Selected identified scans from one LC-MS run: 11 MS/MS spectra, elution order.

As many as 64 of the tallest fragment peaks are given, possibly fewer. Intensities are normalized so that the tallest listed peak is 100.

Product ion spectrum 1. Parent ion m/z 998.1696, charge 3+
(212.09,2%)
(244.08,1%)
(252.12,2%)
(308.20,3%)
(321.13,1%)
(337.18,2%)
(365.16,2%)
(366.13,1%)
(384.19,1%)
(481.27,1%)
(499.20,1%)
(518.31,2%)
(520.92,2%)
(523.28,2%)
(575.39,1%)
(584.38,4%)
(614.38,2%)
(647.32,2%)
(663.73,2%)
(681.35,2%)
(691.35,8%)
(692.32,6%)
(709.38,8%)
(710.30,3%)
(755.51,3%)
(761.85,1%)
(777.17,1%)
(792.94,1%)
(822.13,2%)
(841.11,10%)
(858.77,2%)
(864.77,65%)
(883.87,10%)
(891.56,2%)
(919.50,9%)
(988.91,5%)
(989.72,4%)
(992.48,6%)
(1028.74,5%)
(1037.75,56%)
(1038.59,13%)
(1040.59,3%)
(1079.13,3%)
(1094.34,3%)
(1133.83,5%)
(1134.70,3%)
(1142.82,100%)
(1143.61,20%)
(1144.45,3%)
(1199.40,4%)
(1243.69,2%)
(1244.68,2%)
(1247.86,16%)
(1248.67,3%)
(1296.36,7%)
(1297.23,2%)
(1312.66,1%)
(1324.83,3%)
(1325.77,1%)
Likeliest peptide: GEGTGPPLPLPPAQPGAEGGGDRGAGDRPSPK (fairly high, 90%)
Elemental formula: C127H202N40O44; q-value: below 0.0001
Assigned peaks: 520.92: y10++, 584.38: y5, 691.35: b8-H2O, 709.38: b8, 710.30: b8 13C, 841.11: y18++, 864.77: y27+++, 883.87: y28+++, 919.50: b10 or b21++, 988.91: y21++, 992.48: p-H2O+++, 1028.74: y22-H2O++, 1037.75: y22++, 1040.59: y10, 1094.34: y23++, 1133.83: y24-H2O++, 1142.82: y24++, 1199.40: y25++, 1247.86: y26++, 1296.36: y27++, 1324.83: y28++

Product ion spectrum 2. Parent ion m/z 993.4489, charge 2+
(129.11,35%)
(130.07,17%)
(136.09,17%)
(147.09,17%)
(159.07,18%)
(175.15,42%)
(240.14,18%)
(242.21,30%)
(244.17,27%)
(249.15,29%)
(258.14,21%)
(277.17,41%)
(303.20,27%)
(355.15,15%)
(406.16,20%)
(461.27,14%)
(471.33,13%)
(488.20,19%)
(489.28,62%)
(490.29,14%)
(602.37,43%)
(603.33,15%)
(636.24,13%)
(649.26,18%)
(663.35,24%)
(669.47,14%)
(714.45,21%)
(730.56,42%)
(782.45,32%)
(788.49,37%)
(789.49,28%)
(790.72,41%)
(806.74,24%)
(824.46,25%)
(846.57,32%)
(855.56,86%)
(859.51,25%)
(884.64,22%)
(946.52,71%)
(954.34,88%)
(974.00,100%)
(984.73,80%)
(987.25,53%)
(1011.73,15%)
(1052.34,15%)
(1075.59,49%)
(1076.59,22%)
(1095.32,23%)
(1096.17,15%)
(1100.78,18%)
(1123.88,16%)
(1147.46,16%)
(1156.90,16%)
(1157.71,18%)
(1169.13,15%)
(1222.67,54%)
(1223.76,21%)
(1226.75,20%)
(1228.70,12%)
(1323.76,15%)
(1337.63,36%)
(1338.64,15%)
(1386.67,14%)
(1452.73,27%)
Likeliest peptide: FEEQDDFESEKLWQR (high, 99%)
Elemental formula: C88H124N22O31; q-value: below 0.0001
Assigned peaks: 159.07: Imm-W, 175.15: y1, 249.15: a2, 277.17: b2, 303.20: y2, 406.16: b3, 471.33: y3-H2O, 489.28: y3, 490.29: y3 13C, 602.37: y4, 603.33: y4 13C, 649.26: b5, 669.47: y10++, 730.56: y5, 790.72: y12++, 855.56: y13++, 859.51: y6, 946.52: y7, 984.73: p-H2O++, 1075.59: y8, 1076.59: y8 13C, 1222.67: y9, 1223.76: y9 13C, 1337.63: y10, 1338.64: y10 13C, 1452.73: y11

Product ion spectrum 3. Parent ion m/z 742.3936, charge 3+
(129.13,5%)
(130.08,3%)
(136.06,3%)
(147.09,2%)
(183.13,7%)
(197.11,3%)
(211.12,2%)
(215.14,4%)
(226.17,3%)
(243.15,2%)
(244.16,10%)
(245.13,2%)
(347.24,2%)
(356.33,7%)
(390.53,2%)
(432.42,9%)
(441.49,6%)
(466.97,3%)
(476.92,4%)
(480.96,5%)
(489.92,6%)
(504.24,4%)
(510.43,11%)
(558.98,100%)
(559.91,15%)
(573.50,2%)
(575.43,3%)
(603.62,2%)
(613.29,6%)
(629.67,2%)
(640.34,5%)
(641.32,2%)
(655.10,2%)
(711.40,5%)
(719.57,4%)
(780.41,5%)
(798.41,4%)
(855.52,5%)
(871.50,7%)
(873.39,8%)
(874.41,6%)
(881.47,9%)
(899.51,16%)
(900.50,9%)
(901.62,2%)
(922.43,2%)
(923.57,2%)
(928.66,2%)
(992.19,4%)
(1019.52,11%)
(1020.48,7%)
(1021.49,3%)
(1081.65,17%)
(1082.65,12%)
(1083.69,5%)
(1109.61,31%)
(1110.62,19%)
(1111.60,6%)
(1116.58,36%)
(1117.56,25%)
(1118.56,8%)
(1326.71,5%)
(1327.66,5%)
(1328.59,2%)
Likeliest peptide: ARTPTLASTPIPPMSEAPYPK (high, 99%)
Elemental formula: C100H161N25O30S; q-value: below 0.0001
Assigned peaks: 129.13: y1-H2O, 136.06: Imm-Y, 147.09: y1, 211.12: b2-NH3, 226.17: y2-H2O, 244.16: y2, 356.33: b7++, 504.24: y4, 510.43: y9++, 558.98: y10++, 575.43: y5, 640.34: b6, 641.32: b6 13C, 711.40: b7, 780.41: b8-H2O, 798.41: b8, 871.50: a9, 881.47: b9-H2O, 899.51: b9, 922.43: y8, 1019.52: y9, 1020.48: y9 13C, 1081.65: a11, 1109.61: b11, 1110.62: b11 13C, 1116.58: y10, 1117.56: y10 13C, 1326.71: y12

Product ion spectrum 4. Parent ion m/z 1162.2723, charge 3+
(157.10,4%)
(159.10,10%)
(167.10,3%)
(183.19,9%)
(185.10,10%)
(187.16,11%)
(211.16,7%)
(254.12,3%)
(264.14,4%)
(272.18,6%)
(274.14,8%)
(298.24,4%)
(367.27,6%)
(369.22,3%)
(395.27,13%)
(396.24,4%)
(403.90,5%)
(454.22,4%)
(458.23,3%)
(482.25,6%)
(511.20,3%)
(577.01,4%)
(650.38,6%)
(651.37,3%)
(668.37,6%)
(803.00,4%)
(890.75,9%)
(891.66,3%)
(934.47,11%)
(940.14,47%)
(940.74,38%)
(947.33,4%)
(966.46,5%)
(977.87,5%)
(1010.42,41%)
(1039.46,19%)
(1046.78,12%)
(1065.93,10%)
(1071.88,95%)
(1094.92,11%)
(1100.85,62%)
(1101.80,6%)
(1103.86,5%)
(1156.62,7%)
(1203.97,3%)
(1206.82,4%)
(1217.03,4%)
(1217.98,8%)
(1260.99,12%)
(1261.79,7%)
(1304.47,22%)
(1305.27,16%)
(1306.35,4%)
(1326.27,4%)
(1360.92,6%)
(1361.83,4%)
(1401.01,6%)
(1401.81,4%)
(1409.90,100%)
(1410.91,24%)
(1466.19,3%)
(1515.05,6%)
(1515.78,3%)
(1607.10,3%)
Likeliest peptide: SVSPSPLPLSSNNIAQISNGQQLMSQPQLHRR (high, 99%)
Elemental formula: C147H246N48O48S; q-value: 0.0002
Assigned peaks: 157.10: y1-H2O, 159.10: a2, 187.16: b2, 274.14: b3, 403.90: y6++, 458.23: b5, 577.01: y9++, 650.38: b7-H2O, 651.37: b7-H2O 13C, 668.37: b7, 890.75: y15++, 934.47: y7, 940.14: y25+++, 1046.78: y18++ or b21++, 1217.03: y21++, 1260.99: y22++, 1304.47: y23++, 1360.92: y24++

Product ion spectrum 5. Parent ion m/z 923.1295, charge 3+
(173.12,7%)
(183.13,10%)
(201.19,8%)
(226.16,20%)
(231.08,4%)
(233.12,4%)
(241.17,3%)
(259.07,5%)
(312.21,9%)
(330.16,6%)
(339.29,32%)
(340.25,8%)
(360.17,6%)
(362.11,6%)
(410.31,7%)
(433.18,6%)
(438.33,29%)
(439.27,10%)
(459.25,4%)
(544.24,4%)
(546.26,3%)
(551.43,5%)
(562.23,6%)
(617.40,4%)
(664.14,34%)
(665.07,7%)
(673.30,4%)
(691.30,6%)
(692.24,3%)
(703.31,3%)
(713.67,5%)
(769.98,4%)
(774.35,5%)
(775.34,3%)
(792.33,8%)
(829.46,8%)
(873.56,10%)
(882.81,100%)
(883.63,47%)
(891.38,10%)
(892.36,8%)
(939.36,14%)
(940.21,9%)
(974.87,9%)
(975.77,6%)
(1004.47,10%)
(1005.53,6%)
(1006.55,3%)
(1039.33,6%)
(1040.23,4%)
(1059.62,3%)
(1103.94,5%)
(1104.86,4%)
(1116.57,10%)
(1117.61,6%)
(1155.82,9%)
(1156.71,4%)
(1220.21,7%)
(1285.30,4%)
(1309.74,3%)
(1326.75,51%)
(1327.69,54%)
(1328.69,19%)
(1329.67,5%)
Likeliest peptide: VTEECEEAIPQLVPIGETPDKENVK (high, 99%)
Elemental formula: C119H195N29O44S; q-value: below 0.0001
Assigned peaks: 173.12: a2, 183.13: b2-H2O, 201.19: b2, 312.21: b3-H2O, 330.16: b3, 360.17: y3, 459.25: b4, 544.24: b5-H2O, 562.23: b5, 617.40: y5, 664.14: y12++, 673.30: b6-H2O, 691.30: b6, 692.24: b6 13C, 792.33: a7, 829.46: y7, 873.56: y16-H2O++, 882.81: y16++, 891.38: b8, 939.36: y17++, 974.87: y18++, 1004.47: b9, 1005.53: b9 13C, 1039.33: y19++, 1059.62: y9, 1116.57: y10, 1117.61: y10 13C, 1309.74: y12-NH3, 1326.75: y12

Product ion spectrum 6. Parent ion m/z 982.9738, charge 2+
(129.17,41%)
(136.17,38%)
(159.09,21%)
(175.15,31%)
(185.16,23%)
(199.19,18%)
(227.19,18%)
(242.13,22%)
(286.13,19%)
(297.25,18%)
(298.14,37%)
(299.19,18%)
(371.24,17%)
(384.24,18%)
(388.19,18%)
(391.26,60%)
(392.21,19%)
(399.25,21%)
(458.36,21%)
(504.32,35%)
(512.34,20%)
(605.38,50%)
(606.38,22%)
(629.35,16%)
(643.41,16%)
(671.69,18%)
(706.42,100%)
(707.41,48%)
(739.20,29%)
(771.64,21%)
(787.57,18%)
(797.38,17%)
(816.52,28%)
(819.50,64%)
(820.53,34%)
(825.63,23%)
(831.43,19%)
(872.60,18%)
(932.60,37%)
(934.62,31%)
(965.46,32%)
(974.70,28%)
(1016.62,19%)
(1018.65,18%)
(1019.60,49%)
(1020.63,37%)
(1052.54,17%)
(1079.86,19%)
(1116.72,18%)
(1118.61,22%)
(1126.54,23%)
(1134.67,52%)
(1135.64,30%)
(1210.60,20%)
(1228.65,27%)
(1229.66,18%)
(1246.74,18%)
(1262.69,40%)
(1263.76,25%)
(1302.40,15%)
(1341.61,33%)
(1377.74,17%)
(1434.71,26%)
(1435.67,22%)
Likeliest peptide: DSIGGTGDQDSLLTTLSER (high, 99%)
Elemental formula: C79H133N23O35; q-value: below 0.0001
Assigned peaks: 175.15: y1 or a2, 185.16: b2-H2O, 298.14: b3-H2O, 391.26: y3, 392.21: y3 13C, 504.32: y4, 605.38: y5, 606.38: y5 13C, 706.42: y6, 707.41: y6 13C, 819.50: y7, 820.53: y7 13C, 825.63: y16++, 831.43: b9, 932.60: y8, 1019.60: y9, 1020.63: y9 13C, 1116.72: y10-H2O, 1134.67: y10, 1135.64: y10 13C, 1262.69: y11, 1263.76: y11 13C, 1377.74: y12, 1434.71: y13, 1435.67: y13 13C

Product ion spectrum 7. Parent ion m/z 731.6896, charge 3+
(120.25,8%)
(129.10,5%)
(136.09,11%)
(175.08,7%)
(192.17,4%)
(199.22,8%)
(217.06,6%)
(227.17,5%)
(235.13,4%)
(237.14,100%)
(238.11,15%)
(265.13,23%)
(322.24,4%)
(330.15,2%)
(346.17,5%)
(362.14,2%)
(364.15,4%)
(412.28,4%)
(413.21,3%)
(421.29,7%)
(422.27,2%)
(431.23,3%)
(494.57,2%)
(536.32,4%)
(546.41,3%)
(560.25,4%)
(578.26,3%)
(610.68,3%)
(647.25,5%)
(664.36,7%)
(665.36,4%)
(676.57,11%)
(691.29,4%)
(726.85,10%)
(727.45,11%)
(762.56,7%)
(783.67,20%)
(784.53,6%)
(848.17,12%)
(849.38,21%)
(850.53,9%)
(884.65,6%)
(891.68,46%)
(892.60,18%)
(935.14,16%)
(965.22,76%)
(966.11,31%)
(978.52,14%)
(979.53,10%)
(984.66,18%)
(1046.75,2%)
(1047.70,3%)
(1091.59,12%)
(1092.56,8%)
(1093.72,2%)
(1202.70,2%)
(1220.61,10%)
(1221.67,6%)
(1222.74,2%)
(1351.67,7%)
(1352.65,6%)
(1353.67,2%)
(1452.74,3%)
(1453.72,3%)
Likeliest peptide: TYFSELTMELEGKQDVFR (high, 99%)
Elemental formula: C98H149N23O32S; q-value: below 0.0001
Assigned peaks: 136.09: Imm-Y, 175.08: y1, 237.14: a2, 265.13: b2, 322.24: y2, 412.28: b3, 421.29: y3, 422.27: y3 13C, 536.32: y4, 546.41: y9++, 647.25: y5-NH3, 664.36: y5, 665.36: y5 13C, 676.57: y11++, 726.85: y12++, 783.67: y13++, 848.17: y14++, 849.38: y7, 850.53: y7 13C, 891.68: y15++, 965.22: y16++, 978.52: y8, 979.53: y8 13C, 1046.75: y17++, 1091.59: y9, 1092.56: y9 13C, 1202.70: y10-H2O, 1220.61: y10, 1221.67: y10 13C, 1351.67: y11, 1352.65: y11 13C, 1452.74: y12, 1453.72: y12 13C

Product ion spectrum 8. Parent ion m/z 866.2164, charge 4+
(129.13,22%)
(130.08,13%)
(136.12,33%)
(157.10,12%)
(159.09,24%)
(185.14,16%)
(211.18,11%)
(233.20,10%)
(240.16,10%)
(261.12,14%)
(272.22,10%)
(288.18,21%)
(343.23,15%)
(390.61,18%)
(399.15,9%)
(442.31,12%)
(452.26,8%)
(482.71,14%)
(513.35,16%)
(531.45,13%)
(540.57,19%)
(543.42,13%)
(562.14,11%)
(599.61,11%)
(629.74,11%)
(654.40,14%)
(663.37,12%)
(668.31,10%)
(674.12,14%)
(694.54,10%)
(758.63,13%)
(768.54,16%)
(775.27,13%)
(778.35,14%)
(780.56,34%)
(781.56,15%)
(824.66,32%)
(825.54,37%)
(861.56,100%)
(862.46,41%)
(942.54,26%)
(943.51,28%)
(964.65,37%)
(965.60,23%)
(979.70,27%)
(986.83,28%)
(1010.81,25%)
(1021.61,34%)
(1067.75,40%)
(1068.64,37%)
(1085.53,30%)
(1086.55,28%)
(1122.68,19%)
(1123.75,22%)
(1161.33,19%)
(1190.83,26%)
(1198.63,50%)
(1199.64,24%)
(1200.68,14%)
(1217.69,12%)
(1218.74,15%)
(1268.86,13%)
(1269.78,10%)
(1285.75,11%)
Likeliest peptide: ARPELTSSEGGLPLLQTQGLQYTGPSPGLAVAPR (fairly high, 90%)
Elemental formula: C152H249N43O49; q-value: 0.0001
Assigned peaks: 136.12: Imm-Y, 157.10: y1-H2O, 211.18: b2-NH3, 272.22: y2, 343.23: y3, 442.31: y4, 513.35: y5, 543.42: b11++, 668.31: b6, 780.56: y8, 781.56: y8 13C, 825.54: b16++, 943.51: a9, 964.65: y10, 965.60: y10 13C, 1021.61: y11, 1085.53: b11, 1122.68: y12, 1123.75: y22-H2O++, 1198.63: b12, 1199.64: b12 13C, 1217.69: y24++, 1285.75: y13

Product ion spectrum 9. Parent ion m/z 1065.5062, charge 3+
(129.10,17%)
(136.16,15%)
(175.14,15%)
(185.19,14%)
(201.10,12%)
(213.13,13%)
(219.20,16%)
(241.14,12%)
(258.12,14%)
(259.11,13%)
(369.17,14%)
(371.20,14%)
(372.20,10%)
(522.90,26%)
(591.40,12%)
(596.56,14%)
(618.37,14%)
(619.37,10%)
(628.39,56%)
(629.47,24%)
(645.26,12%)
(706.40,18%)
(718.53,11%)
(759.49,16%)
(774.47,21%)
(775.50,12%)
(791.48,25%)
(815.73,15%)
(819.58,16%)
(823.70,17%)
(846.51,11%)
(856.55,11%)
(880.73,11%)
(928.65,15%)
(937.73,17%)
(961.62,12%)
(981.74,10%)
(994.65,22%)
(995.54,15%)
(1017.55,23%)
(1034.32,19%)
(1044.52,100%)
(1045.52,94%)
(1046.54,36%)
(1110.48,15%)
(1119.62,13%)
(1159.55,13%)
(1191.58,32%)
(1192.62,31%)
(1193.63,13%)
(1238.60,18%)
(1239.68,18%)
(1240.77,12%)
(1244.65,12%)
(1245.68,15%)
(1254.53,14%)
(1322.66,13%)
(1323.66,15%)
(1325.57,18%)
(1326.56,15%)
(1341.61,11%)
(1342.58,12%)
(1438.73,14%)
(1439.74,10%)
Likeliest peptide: QQEFEQKEEVLQELNMFPQLDDEATR (fairly high, 90%)
Elemental formula: C137H212N36O50S; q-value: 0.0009
Assigned peaks: 175.14: y1, 369.17: b3-NH3, 522.90: y9++, 591.40: y5, 596.56: y10++, 645.26: b5-NH3, 706.40: y6, 823.70: b13++, 1044.52: y9, 1159.55: b9-NH3, 1191.58: y10, 1322.66: y11

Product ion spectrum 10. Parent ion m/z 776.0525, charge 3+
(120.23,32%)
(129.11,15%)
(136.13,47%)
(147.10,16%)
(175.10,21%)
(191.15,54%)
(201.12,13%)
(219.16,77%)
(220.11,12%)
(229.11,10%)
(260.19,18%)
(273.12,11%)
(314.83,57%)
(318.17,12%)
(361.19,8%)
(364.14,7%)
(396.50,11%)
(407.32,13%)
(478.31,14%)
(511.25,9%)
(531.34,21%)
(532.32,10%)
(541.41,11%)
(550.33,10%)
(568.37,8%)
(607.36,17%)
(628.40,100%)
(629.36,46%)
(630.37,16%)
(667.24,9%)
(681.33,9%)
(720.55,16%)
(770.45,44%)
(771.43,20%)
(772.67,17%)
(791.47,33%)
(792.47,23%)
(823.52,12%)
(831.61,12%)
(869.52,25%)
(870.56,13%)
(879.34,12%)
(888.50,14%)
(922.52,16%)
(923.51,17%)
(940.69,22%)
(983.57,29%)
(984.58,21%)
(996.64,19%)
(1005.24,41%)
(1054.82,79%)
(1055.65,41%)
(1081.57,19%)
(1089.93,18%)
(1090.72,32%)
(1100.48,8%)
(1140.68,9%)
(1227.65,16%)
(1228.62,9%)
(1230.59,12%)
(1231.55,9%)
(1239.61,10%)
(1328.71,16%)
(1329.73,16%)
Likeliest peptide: FAVEEGDHLTMLNVYEAFIK (high, 99%)
Elemental formula: C107H160N24O32S; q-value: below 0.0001
Assigned peaks: 120.23: Imm-F, 129.11: y1-H2O, 136.13: Imm-Y, 147.10: y1, 191.15: a2, 201.12: b2-H2O, 219.16: b2, 260.19: y2, 318.17: b3, 407.32: y3, 478.31: y4, 541.41: b10-H2O++, 550.33: b10++, 607.36: y5, 720.55: b13-H2O++, 770.45: y6, 771.43: y6 13C, 869.52: y7, 870.56: y7 13C, 940.69: y16++, 983.57: y8, 984.58: y8 13C, 1005.24: y17++, 1054.82: y18++, 1090.72: b19++, 1227.65: y10, 1228.62: y10 13C, 1230.59: b11, 1231.55: b11 13C, 1328.71: y11, 1329.73: y11 13C

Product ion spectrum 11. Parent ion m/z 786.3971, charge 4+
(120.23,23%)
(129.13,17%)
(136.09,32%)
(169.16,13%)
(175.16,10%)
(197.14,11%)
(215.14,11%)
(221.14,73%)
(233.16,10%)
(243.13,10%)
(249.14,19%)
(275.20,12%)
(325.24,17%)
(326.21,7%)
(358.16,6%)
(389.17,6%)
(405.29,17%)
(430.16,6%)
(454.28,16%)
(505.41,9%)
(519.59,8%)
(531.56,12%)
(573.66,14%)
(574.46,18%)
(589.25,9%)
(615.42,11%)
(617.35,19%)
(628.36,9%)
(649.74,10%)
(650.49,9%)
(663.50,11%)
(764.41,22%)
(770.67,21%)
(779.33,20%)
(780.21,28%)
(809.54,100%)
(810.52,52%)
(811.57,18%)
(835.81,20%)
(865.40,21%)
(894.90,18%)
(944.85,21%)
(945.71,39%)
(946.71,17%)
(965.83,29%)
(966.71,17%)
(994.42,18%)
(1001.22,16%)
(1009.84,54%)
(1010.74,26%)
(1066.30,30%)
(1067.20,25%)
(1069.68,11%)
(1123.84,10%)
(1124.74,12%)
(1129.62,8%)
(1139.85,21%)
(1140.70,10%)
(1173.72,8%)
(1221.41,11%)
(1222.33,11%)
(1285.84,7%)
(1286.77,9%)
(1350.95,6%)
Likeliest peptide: TFPVQEYFLEDCIQMTQFIPPPKDKK (high, 99%)
Elemental formula: C146H220N32O41S2; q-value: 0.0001
Assigned peaks: 120.23: Imm-F, 129.13: y1-H2O, 136.09: Imm-Y, 221.14: a2, 249.14: b2, 275.20: y2, 405.29: y7++, 615.42: y5, 770.67: y13-H2O++, 779.33: y13++, 809.54: y7, 810.52: y7 13C, 835.81: y14++, 865.40: b7, 944.85: y16++, 965.83: y24+++, 994.42: b8-H2O, 1009.84: y17++, 1066.30: y18++, 1069.68: y9, 1139.85: y19++, 1221.41: y20++, 1285.84: y21++

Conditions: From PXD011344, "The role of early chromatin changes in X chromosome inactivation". The sample derives from Mus musculus. Conditions of this sample: strain: TX1072 female embryonic stem cell line or derived clone; material: embryonic stem cell nuclear extract; extract: anti-FLAG immunoprecipitation, on-bead digest. The protease used was trypsin. Instrument used: Orbitrap Fusion. Fragmentation used: HCD. The fragment scans are low resolution (about ±0.5 m/z).